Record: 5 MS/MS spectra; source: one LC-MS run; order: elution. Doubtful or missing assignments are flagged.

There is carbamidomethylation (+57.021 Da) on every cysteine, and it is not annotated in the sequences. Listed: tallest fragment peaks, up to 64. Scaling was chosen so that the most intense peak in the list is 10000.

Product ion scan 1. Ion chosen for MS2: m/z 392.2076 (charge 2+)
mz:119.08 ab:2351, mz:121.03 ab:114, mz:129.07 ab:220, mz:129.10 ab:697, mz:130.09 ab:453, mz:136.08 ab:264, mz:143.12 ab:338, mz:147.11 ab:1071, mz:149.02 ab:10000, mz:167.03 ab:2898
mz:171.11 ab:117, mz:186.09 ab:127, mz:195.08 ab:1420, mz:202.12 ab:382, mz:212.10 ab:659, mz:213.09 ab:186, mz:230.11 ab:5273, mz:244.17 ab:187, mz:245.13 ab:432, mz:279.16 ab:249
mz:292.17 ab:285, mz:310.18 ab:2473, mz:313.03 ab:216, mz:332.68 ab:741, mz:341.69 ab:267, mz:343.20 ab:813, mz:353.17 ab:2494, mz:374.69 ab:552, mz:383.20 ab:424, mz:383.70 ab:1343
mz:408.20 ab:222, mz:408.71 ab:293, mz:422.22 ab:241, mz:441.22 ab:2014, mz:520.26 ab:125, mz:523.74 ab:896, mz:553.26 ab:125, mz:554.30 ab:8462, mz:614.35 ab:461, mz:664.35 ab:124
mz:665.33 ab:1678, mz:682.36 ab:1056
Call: TQIMYK
Chance of being right: 0.90
Lower-ranked matches: TQLMYK (confidence 0.10)
Chemical formula: C35H58N8O10S
Explained intensity: 54%
Annotation under the best match: y1-H2O+ (129.10); y1-NH3+ (130.09); imm. Y (136.08); y1+ (147.11); a2+ (202.12); b2-H2O+ (212.10); b2-NH3+ (213.09); b2+ (230.11); int(IM) (245.13); y2-H2O+ (292.17); y2+ (310.18); y5++ (341.69); b3+ (343.20); prec-H2O++ (383.20); prec-NH3++ (383.70); int(IMY) (408.20); y3+ (441.22); y4+ (554.30); y5-NH3+ (665.33); y5+ (682.36)

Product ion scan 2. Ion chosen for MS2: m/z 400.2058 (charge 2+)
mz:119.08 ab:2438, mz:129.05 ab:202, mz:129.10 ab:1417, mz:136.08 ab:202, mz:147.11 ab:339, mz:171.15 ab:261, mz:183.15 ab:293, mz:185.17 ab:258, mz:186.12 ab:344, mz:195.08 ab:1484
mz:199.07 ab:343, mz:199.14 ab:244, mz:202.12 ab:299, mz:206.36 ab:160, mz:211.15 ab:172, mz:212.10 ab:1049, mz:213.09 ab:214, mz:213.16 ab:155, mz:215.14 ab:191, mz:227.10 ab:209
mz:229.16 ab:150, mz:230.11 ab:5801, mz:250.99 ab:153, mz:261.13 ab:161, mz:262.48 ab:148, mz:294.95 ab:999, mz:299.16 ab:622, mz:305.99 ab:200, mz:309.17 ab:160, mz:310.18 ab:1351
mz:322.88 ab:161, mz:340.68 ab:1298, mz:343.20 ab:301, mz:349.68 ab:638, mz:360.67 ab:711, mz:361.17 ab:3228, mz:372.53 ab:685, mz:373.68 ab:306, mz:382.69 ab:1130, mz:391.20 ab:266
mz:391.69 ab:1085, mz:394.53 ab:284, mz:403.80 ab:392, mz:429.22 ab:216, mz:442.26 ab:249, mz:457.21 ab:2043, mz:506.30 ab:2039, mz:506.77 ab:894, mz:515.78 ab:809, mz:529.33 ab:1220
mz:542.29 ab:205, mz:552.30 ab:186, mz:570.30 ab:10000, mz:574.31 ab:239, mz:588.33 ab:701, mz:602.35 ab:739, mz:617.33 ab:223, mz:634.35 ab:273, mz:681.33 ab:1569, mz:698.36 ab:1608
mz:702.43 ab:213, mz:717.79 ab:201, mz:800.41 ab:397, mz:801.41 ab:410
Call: TQIM[+15.9949]YK
Chance of being right: 0.90
Lower-ranked matches: TQLM[+15.9949]YK (confidence 0.10)
Chemical formula: C35H58N8O11S
Explained intensity: 55%
Annotation under the best match: y1-H2O+ (129.10); imm. Y (136.08); y1+ (147.11); a2+ (202.12); b2-H2O+ (212.10); b2-NH3+ (213.09); b2+ (230.11); int(IM[+15.9949]) (261.13); y2+ (310.18); b3+ (343.20); y5++ (349.68); prec-H2O++ (391.20); prec-NH3++ (391.69); y3+ (457.21); y4-CH4SO+ (506.30); y4+ (570.30); y5-NH3+ (681.33); y5+ (698.36)

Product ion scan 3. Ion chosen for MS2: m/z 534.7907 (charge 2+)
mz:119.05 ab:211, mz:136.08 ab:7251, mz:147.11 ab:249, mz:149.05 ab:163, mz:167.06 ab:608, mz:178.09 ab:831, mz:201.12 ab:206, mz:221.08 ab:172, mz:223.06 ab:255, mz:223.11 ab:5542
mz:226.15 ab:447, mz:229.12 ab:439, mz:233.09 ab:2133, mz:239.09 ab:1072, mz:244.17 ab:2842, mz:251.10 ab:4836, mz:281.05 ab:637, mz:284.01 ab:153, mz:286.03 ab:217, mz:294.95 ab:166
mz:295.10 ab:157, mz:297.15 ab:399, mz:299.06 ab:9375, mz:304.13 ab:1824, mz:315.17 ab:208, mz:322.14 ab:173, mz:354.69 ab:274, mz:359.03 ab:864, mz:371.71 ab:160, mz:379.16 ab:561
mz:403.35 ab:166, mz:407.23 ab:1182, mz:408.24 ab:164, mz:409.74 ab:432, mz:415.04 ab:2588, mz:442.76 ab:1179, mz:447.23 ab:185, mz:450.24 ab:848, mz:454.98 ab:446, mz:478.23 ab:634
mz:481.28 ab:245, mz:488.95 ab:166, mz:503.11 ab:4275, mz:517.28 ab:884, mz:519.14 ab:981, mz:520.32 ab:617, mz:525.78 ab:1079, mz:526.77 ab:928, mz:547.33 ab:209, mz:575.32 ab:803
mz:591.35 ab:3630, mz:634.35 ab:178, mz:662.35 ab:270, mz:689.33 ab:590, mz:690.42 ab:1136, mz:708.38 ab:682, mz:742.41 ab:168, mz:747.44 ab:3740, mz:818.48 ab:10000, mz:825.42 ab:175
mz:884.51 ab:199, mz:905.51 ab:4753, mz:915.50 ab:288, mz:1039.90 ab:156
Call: YSAGVALYPK
Chance of being right: 0.99
Chemical formula: C51H77N11O14
Explained intensity: 63%
Annotation: imm. Y (136.08); y1+ (147.11); a2+ (223.11); y2-H2O+ (226.15); b2-H2O+ (233.09); y2+ (244.17); b2+ (251.10); b3-H2O+ (304.13); int(SAGV) (315.17); b3+ (322.14); b4+ (379.16); y3+ (407.23); y8++ (409.74); a5+ (450.24); b5+ (478.23); y4+ (520.32); prec-H2O++ (525.78); y5+ (591.35); b7+ (662.35); y6+ (690.42); y7+ (747.44); y8+ (818.48); b8+ (825.42); y9+ (905.51)

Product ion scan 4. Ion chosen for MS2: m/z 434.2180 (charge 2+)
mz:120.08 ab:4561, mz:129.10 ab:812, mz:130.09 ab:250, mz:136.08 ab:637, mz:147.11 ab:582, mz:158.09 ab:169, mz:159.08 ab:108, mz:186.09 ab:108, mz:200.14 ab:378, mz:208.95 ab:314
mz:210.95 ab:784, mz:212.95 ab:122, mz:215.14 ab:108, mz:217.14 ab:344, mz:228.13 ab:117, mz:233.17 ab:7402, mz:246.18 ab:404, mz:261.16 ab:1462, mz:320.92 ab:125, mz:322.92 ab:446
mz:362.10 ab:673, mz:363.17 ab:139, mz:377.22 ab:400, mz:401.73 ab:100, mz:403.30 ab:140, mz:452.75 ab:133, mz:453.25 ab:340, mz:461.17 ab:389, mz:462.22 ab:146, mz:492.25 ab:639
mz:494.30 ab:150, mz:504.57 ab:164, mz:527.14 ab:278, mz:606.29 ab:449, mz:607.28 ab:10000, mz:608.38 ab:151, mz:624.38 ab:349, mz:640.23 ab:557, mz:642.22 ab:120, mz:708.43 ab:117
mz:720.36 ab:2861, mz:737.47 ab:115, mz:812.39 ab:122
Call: FIN[+0.9840]DMVK
Chance of being right: 0.99
Chemical formula: C39H62N8O12S
Explained intensity: 81%
Annotation: imm. F (120.08); y1-H2O+ (129.10); y1-NH3+ (130.09); y1+ (147.11); a2+ (233.17); y2+ (246.18); b2+ (261.16); int(N[+0.9840]DM) (362.10); y3+ (377.22); int(N[+0.9840]DMV) (461.17); y4+ (492.25); y5+ (607.28); y6+ (720.36)

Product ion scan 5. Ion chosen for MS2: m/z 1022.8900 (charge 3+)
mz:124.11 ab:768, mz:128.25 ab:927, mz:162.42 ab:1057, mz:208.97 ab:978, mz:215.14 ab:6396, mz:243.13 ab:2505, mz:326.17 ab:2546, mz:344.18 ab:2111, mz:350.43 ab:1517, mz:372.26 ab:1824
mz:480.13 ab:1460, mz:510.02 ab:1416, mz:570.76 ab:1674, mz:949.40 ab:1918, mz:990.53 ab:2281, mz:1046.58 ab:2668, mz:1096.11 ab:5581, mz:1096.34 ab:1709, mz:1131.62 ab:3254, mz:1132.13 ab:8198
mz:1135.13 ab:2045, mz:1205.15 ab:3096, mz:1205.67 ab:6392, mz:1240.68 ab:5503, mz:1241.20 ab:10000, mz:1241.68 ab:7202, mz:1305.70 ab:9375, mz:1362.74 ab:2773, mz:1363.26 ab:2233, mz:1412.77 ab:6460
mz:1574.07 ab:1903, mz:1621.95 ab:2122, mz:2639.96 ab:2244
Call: EITLEAFAVIVTQMLALSLGISYDDPKK selected as M+1
Chance of being right: 0.70
Lower-ranked matches: EITLEAFAVIVTQ[+0.9840]MLALSLGISYDDPKK (confidence 0.15)
Annotation under the best match: a2+ (215.14); b2+ (243.13); b3-H2O+ (326.17); b3+ (344.18); y3+ (372.26); y19++ (1046.58); y20++ (1096.11); y21++ (1131.62); y21++ isotope (1132.13); y22++ (1205.15); y23++ (1240.68)

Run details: The specimen is from Homo sapiens. Proteolysis: trypsin. Fragmentation method: HCD.